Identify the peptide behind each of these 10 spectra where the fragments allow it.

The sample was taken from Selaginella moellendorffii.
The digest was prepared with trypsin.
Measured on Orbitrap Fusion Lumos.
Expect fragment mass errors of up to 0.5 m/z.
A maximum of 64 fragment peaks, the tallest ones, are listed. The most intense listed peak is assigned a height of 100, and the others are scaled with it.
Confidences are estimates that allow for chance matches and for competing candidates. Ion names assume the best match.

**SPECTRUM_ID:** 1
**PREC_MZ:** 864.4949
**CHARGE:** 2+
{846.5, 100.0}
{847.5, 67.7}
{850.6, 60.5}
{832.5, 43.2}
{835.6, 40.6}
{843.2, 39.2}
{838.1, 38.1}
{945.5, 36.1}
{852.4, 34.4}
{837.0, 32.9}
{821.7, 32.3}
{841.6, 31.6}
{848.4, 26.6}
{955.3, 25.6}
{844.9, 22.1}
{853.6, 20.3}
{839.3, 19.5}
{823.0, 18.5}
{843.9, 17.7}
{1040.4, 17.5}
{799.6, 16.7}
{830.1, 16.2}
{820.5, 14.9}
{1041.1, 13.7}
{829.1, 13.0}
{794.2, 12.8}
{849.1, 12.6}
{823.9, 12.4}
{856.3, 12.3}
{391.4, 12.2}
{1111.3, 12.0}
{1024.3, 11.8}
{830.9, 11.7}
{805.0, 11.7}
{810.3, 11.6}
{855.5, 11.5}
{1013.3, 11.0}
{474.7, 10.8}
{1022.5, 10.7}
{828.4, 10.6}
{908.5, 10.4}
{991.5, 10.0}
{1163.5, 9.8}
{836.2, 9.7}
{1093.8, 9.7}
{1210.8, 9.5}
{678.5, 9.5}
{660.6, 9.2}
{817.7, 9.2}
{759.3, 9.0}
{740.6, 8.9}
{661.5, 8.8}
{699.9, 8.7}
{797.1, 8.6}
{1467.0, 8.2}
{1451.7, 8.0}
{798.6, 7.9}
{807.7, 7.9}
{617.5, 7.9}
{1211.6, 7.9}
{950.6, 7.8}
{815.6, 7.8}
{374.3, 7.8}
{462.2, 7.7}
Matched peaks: no ion series assigned
Peptide call: unknown

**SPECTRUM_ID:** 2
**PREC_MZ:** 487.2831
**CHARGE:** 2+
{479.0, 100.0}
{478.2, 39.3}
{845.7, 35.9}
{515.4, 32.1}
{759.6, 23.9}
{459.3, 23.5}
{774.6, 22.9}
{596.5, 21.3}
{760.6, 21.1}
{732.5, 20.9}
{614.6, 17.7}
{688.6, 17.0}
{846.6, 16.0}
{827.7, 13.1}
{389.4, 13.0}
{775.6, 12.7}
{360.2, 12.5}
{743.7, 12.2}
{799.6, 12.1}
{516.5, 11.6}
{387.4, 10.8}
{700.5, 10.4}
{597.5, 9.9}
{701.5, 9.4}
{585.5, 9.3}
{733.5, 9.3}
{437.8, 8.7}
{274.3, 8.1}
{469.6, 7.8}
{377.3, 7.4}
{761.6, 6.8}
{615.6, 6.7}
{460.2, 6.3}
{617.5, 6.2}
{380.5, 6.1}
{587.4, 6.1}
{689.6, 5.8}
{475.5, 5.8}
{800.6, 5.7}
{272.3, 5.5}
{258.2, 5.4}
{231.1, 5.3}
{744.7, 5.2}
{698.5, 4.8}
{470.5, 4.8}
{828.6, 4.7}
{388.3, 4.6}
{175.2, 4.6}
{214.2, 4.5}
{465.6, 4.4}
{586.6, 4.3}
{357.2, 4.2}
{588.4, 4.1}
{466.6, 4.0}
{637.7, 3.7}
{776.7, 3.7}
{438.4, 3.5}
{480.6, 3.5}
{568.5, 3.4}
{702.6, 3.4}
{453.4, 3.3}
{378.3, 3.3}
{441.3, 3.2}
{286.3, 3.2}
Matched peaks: y_3 +IEK (389.4), y_5 +LD (617.5), y_6 +D (732.5), y_7 +L (845.7), b_5 (585.5), b_6 +I (698.5), b_7 +E (827.7), y_2-H2O (258.2), b_4-NH3 (453.4), b_5-NH3 (568.5), a_7 (799.6), prec-H2O²⁺ (478.2), b_5 isotope (586.6), y_6 isotope (733.5), y_7 isotope (846.6)
Peptide call: KLDLDIEK - 0.90

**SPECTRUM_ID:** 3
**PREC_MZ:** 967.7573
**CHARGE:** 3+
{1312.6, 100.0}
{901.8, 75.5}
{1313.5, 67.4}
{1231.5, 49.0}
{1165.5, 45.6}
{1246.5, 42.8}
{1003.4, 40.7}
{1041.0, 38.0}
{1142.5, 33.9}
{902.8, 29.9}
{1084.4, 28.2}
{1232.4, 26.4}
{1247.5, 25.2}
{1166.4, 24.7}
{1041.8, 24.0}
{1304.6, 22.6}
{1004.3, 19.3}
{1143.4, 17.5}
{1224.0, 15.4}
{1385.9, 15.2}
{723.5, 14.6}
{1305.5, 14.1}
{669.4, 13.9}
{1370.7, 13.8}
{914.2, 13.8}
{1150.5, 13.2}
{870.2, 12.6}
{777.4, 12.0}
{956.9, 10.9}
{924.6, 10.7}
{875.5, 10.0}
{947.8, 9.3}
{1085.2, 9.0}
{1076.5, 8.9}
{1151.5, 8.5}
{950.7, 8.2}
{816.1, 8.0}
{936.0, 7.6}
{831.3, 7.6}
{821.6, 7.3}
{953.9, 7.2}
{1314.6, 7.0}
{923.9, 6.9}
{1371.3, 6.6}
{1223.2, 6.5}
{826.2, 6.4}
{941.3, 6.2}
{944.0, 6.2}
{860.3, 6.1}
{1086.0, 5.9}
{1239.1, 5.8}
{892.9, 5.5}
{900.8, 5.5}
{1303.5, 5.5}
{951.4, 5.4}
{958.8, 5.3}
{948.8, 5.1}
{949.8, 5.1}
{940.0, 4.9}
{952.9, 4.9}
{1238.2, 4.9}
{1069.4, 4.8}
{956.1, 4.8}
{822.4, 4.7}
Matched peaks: no ion series assigned
Peptide call: none found

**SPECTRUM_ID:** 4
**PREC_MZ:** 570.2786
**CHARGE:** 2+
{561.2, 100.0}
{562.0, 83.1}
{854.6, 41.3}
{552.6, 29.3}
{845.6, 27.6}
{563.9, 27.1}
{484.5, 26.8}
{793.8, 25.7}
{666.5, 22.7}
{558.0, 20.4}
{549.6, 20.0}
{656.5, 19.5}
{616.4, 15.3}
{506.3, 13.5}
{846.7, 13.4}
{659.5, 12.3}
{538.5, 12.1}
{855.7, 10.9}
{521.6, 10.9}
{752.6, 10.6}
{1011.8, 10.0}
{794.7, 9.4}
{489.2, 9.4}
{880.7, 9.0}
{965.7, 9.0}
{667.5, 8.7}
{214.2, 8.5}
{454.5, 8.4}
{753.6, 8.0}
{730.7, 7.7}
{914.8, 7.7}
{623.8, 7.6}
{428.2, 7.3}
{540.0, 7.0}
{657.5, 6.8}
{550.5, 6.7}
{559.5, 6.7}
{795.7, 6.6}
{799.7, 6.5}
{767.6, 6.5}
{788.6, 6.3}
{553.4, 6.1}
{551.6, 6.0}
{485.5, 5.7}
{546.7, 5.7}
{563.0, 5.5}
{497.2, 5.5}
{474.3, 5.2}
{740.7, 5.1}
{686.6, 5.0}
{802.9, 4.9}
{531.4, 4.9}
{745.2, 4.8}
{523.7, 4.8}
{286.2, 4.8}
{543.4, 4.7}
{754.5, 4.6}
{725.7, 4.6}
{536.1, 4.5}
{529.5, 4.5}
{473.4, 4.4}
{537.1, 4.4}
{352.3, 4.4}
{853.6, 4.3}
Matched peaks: y_4 (473.4), y_8 (845.6), b_9 (965.7), b_5-H2O (536.1), prec-H2O²⁺ (561.2), y_8 isotope (846.7)
Peptide call: FM(ox)DGSLQAVR - 0.45

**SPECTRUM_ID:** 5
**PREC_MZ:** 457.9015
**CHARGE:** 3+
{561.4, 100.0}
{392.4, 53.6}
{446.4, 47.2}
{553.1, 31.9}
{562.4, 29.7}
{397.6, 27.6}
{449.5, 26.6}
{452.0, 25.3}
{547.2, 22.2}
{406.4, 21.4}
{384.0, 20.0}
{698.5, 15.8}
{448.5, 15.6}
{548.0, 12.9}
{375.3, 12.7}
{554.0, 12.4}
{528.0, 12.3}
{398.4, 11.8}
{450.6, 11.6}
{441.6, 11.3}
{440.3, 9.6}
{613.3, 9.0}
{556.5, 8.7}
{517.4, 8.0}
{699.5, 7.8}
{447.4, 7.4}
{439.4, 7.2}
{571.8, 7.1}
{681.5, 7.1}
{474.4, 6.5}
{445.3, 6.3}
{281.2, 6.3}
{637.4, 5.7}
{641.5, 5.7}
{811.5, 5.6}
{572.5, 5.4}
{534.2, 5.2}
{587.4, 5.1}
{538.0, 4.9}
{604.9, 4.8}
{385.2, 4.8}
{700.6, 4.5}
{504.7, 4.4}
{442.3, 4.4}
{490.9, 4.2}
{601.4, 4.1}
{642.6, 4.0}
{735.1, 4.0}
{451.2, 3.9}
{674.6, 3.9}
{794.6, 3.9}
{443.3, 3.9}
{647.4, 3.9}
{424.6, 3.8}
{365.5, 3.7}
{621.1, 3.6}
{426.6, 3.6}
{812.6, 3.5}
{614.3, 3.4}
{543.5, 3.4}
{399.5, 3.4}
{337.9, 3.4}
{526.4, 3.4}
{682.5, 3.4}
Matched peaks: no ion series assigned
Peptide call: unknown

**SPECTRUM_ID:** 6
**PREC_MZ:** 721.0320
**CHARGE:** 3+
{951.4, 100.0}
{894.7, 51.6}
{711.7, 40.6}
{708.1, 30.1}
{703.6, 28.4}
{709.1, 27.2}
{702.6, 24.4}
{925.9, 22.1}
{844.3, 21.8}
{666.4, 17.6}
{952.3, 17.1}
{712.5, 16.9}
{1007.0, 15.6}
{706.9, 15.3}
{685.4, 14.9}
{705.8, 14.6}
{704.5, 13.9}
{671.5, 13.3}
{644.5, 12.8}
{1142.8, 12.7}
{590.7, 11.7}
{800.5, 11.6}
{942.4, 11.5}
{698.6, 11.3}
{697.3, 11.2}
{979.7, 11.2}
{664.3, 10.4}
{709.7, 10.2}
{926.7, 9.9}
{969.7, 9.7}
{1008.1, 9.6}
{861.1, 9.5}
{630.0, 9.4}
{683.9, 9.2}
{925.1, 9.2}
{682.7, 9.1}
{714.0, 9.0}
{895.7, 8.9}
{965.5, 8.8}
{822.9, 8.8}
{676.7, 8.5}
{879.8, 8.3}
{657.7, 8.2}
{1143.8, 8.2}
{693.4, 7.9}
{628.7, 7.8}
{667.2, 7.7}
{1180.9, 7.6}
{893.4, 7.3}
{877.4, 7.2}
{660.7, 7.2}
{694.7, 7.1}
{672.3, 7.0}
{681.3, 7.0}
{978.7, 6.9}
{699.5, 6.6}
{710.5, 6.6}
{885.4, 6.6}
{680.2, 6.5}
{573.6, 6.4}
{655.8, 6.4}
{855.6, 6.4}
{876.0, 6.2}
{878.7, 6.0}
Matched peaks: y_14²⁺ (800.5), y_15²⁺ +S (844.3), y_16²⁺ +T (894.7), y_17²⁺ +L (951.4), b_9 (978.7), b_13²⁺ (705.8), y_16-H2O²⁺ (885.4)
Peptide call: FLLTSTSEVYGDPIEHPQK - 0.30 or FLLTSTSEVYGDPLEHPQK - 0.30

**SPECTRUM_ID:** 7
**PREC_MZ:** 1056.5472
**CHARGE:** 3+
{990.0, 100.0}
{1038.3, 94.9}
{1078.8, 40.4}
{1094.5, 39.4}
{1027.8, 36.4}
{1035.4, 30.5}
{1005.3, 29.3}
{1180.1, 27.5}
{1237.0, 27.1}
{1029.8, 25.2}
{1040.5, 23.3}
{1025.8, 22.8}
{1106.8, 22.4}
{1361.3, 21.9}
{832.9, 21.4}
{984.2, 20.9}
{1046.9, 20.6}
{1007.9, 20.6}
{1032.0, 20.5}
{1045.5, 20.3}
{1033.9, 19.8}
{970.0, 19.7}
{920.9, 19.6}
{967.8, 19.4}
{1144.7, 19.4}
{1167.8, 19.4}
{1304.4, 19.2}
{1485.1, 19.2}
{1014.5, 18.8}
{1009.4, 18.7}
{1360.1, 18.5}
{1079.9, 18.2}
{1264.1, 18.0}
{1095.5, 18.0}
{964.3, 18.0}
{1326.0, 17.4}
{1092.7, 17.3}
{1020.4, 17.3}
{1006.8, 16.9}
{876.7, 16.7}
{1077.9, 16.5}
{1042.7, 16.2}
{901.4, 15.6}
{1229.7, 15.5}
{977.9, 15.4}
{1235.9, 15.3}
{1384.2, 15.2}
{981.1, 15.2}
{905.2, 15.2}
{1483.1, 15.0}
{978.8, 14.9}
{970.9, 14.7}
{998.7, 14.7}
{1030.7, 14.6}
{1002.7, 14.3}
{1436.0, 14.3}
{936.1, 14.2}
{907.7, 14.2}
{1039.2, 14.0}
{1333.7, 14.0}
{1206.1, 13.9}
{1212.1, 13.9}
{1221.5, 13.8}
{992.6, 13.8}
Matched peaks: no ion series assigned
Peptide call: not identified

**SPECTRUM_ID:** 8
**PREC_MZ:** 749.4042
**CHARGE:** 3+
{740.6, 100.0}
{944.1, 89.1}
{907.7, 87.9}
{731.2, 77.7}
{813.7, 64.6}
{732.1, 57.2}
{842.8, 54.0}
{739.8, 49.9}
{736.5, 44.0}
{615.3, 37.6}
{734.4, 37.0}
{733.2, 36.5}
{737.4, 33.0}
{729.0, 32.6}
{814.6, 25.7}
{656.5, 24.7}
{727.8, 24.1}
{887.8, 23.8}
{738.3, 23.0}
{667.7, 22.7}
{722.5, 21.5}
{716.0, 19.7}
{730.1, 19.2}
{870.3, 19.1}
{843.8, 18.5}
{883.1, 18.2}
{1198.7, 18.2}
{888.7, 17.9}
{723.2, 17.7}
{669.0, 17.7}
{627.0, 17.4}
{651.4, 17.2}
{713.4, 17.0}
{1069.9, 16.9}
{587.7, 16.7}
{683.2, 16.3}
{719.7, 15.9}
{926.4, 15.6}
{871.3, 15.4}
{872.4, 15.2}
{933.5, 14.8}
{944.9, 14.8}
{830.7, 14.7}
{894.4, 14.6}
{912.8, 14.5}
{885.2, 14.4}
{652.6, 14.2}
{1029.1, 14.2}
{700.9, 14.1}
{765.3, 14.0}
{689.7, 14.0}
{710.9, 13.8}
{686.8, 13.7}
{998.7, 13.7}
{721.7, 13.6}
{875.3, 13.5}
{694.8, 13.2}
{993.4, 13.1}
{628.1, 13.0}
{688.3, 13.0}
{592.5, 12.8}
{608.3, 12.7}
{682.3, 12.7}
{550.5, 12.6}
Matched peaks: no ion series assigned
Peptide call: no reliable match

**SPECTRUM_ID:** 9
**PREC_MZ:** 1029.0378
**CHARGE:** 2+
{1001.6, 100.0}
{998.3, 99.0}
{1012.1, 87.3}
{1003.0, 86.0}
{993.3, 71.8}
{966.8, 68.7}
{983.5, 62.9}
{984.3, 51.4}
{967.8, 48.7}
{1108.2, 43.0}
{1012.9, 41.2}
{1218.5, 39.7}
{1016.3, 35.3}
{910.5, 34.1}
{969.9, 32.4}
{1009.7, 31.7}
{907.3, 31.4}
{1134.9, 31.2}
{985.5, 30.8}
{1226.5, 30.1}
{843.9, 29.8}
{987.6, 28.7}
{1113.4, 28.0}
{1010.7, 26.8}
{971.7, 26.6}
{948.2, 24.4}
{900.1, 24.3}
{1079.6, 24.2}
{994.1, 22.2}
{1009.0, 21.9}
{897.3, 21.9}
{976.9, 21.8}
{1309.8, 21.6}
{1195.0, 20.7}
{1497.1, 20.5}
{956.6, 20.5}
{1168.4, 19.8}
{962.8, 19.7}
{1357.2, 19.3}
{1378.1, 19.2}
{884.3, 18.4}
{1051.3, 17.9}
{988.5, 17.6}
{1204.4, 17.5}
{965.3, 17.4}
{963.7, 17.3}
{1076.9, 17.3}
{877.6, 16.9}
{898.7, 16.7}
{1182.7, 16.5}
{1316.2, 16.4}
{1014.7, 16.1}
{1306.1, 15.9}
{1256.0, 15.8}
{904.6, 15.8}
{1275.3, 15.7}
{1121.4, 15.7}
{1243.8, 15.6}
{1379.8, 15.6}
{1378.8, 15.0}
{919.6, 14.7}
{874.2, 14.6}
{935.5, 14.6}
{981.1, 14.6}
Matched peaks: no ion series assigned
Peptide call: no peptide assigned

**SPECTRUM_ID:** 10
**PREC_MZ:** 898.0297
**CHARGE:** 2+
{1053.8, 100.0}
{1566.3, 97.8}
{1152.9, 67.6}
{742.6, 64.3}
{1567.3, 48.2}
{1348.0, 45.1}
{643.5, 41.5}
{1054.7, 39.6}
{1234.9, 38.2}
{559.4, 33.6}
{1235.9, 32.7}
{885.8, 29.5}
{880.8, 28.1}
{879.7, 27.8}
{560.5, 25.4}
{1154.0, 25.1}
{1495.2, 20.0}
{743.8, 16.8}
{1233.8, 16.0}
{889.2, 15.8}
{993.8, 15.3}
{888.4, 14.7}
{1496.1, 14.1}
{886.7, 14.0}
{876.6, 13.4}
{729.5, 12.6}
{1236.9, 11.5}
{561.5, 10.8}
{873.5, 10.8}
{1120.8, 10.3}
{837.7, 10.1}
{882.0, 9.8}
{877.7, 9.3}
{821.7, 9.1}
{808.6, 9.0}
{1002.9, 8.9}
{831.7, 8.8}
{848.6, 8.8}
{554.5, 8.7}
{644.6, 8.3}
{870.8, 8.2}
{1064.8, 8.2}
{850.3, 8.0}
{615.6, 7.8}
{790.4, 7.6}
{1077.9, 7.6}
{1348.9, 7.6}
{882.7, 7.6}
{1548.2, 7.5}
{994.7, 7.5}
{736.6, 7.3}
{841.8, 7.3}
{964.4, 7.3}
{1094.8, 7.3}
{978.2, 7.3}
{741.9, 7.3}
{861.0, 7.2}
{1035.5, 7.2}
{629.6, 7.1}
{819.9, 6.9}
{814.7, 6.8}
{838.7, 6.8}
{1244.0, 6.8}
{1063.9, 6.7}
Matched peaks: no ion series assigned
Peptide call: no peptide assigned